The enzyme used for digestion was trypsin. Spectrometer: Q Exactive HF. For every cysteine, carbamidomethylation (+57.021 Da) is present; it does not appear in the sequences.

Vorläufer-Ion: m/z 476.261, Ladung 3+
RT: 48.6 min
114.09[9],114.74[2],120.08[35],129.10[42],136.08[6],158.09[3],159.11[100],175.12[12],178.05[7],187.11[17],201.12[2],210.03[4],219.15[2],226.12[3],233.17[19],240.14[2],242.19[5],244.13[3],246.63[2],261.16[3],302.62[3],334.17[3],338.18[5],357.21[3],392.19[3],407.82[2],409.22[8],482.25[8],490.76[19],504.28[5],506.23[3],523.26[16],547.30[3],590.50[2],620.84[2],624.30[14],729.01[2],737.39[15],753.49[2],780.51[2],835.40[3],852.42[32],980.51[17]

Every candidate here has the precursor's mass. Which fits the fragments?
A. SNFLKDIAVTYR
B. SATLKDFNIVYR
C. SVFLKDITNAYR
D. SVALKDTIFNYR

C, SVFLKDITNAYR. Matches (b and y ions) = 2 for A, 2 for B, 13 for C and 4 for D.

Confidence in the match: 0.99
Peak labels: imm(F) (120.08) | imm(Y) (136.08) | y1-NH3 (158.09) | a2 (159.11) | y1 (175.12) | b2 (187.11) | FL-CO internal (233.17) | LK internal (242.19) | KD internal (244.13) | FL internal (261.16) | b3 (334.17) | y2 (338.18) | LKD internal (357.21) | y3-NH3 (392.19) | y3 (409.22) | y8-NH3^2 (482.25) | y8^2 (490.76) | FLKD internal (504.28) | y4-NH3 (506.23) | y4 (523.26) | y9^2 (547.30) | y10^2 (620.84) | y5 (624.30) | y6 (737.39) | y7-NH3 (835.40) | y7 (852.42) | y8 (980.51)